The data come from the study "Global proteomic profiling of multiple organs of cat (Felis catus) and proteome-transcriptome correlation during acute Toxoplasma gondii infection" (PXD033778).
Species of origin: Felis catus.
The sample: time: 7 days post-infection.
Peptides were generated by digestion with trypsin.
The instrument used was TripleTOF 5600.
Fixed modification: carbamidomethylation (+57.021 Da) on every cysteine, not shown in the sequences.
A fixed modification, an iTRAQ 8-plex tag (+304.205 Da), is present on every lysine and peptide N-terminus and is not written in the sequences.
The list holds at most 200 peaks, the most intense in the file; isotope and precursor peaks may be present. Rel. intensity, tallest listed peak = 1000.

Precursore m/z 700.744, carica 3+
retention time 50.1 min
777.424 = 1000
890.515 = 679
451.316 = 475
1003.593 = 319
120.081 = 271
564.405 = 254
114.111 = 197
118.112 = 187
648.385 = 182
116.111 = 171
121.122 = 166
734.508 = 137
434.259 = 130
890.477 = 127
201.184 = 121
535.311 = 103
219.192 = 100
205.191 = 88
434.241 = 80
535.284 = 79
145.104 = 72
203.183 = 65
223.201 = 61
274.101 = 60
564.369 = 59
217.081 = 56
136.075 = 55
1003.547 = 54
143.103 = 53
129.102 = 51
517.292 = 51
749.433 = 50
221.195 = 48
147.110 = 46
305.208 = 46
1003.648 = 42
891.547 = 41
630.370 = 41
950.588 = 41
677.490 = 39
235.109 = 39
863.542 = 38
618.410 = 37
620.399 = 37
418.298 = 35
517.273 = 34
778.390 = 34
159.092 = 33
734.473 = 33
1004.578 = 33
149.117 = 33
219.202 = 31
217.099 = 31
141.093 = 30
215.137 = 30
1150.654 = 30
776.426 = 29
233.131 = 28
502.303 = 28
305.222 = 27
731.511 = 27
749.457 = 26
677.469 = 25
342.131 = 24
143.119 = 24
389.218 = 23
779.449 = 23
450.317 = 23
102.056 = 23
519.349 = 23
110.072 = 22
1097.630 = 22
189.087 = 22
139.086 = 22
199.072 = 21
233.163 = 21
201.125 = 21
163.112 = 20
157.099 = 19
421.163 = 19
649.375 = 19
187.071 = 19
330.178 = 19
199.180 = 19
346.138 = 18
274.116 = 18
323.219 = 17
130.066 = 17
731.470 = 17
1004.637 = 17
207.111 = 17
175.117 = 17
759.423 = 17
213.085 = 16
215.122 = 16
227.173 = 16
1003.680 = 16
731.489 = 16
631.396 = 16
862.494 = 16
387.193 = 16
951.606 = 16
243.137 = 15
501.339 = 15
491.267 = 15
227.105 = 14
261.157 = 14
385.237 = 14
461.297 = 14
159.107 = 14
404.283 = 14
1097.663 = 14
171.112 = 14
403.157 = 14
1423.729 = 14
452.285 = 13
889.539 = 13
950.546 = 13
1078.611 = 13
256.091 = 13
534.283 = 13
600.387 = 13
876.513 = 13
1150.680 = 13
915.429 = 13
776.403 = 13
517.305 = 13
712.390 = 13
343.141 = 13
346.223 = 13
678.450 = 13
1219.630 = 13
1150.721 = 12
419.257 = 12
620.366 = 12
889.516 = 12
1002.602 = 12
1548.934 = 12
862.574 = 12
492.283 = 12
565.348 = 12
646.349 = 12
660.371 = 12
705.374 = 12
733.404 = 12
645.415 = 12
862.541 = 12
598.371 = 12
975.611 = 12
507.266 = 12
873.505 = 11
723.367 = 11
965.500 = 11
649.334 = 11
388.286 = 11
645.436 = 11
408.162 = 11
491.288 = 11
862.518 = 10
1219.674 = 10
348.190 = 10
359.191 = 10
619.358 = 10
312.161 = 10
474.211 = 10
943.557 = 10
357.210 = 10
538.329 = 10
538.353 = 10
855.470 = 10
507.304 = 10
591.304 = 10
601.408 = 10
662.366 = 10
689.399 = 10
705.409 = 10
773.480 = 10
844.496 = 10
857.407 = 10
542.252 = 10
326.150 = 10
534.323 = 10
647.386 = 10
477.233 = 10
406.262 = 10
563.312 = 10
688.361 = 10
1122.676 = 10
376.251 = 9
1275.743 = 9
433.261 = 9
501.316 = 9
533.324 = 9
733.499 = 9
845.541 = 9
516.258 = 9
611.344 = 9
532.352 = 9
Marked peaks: 777.424: b4; 890.515: b5; 451.316: y1; 1003.593: b6; 564.405: y2; 114.111: reporter ion; 118.112: reporter ion; 648.385: b3; 116.111: reporter ion; 121.122: reporter ion; 734.508: y4; 434.259: b1; 535.311: b2; 274.101: SEG internal; 217.081: SE internal; 517.292: b2-H2O; 749.433: a4; 630.370: b3-H2O; 950.588: y6; 677.490: y3; 235.109: FS internal; 863.542: y5; 620.399: a3; 215.137: TI internal; 1150.654: b7; 143.119: GL-CO internal; 102.056: imm E; 1097.630: y7; 189.087: SE-CO internal; 199.072: SE-H2O internal; 187.071: EG internal; 199.180: IL-CO internal; 207.111: FS-CO internal; 759.423: b4-H2O; 227.173: IL internal; 171.112: GL internal; 256.091: SEG-H2O internal; 1548.934: y11-NH3; 862.518: a5; 1219.674: b8-H2O; 348.190: LFS internal; 507.304: a2; 477.233: LFSE internal; 406.262: a1; 1122.676: a7; 845.541: y5-H2O
Interpretation: ETIEILFSEGLIK [90%]
Mods: only the fixed ones
Elemental formula: C83[13C]14H162N20[15N]2O28
Organism: Felis catus
Residues whose order the peaks leave open: none